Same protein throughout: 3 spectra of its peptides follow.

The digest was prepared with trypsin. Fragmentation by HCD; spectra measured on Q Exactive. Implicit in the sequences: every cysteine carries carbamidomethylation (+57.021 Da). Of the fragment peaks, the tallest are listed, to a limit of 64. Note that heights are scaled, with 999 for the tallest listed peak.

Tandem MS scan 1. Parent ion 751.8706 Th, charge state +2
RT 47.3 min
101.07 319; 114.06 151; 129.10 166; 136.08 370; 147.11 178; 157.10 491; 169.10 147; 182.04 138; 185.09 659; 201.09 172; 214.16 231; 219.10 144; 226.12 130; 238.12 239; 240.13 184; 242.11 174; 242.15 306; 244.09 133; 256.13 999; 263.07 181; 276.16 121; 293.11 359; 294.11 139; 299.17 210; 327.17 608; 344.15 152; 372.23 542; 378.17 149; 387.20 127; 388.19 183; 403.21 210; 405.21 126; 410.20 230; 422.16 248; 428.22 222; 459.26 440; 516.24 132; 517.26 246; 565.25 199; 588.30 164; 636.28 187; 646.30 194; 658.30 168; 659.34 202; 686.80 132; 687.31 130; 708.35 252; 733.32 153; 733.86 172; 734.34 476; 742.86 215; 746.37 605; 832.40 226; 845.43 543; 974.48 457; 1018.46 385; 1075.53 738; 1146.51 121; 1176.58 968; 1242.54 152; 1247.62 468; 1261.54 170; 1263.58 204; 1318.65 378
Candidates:
- SPAATTEVSAESPQK, probability 0.99
Peaks accounted for:
147.11	y(1)
372.23	y(3)
459.26	y(4)
588.30	y(5)
659.34	y(6)
746.37	y(7)
845.43	y(8)
974.48	y(9)
1075.53	y(10)
1176.58	y(11)
1247.62	y(12)
1318.65	y(13)
708.35	y(14)^2
185.09	b(2)
256.13	b(3)
327.17	b(4)
428.22	b(5)
658.30	b(7)
129.10	y(1)-H2O
238.12	b(3)-H2O
410.20	b(5)-H2O
157.10	a(2)
299.17	a(4)
742.86	prec-H2O^2
169.10	int PA
201.09	int AE
226.12	int PQ
240.13	int PAA
101.07	Imm-Q

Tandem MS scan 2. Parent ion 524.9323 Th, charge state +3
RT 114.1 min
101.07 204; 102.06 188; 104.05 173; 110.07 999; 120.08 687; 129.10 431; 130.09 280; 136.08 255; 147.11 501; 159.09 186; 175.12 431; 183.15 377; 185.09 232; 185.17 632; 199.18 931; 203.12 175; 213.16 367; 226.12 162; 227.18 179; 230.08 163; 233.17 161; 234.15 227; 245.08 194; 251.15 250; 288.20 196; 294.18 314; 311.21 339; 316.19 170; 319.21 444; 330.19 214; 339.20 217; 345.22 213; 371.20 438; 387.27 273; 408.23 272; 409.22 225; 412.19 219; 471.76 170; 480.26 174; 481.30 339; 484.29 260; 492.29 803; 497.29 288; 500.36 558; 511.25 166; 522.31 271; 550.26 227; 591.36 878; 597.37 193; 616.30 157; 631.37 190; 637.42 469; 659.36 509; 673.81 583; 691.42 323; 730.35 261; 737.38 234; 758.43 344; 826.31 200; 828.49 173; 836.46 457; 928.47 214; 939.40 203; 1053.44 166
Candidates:
- LLDENCHGLINFK, probability 0.99
Peaks accounted for:
147.11	y(1)
294.18	y(2)
408.23	y(3)
691.42	y(6)
616.30	y(10)^2
673.81	y(11)^2
227.18	b(2)
939.40	b(8)
129.10	y(1)-H2O
130.09	y(1)-NH3
199.18	a(2)
102.06	Imm-E
110.07	Imm-H
120.08	Imm-F
Looks chimeric with: ASLHLHVPSVQSDELLHSK (4+, m/z 525.03): y(2) 234.15, y(3) 371.20, b(4) 409.22, y(4) 484.29, y(5) 597.37, b(6) 659.36, b(7) 758.43, y(8) 928.47

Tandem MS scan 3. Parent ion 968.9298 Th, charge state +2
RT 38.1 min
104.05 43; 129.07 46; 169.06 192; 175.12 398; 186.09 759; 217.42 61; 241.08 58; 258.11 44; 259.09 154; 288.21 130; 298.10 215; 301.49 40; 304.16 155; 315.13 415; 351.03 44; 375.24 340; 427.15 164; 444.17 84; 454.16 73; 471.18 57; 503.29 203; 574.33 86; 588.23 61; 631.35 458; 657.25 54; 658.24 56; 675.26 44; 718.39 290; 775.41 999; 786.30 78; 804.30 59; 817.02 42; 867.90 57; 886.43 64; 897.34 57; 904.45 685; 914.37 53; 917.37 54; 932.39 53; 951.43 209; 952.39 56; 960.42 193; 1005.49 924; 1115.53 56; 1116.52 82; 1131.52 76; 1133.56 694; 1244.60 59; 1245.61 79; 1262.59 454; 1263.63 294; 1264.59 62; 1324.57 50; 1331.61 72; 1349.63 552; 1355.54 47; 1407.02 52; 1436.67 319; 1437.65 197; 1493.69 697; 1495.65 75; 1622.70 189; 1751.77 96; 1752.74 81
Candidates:
- GQEEGSSEQTEGSGAQSLR, probability 0.99
Peaks accounted for:
175.12	y(1)
288.21	y(2)
375.24	y(3)
503.29	y(4)
574.33	y(5)
631.35	y(6)
718.39	y(7)
775.41	y(8)
904.45	y(9)
1005.49	y(10)
1133.56	y(11)
1262.59	y(12)
1349.63	y(13)
1436.67	y(14)
1493.69	y(15)
1751.77	y(17)
186.09	b(2)
315.13	b(3)
444.17	b(4)
588.23	b(6)
675.26	b(7)
804.30	b(8)
886.43	y(9)-H2O
1115.53	y(11)-H2O
1116.52	y(11)-NH3
1244.60	y(12)-H2O
1331.61	y(13)-H2O
169.06	b(2)-NH3
298.10	b(3)-NH3
427.15	b(4)-NH3
657.25	b(7)-H2O
658.24	b(7)-NH3
786.30	b(8)-H2O
960.42	prec-NH3^2
129.07	int GA
241.08	int EE-H2O
259.09	int EE
1245.61	y(12)-H2O+i

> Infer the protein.
TBC1 domain family member 8B (TBC1D8B, F1NGZ2, Gallus gallus).

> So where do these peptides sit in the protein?
LLDENCHGLINFK (870-882), SPAATTEVSAESPQK (1043-1057), GQEEGSSEQTEGSGAQSLR (1058-1076).

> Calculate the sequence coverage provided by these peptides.
The peptides include 47 of the 1126 residues of the protein (4%).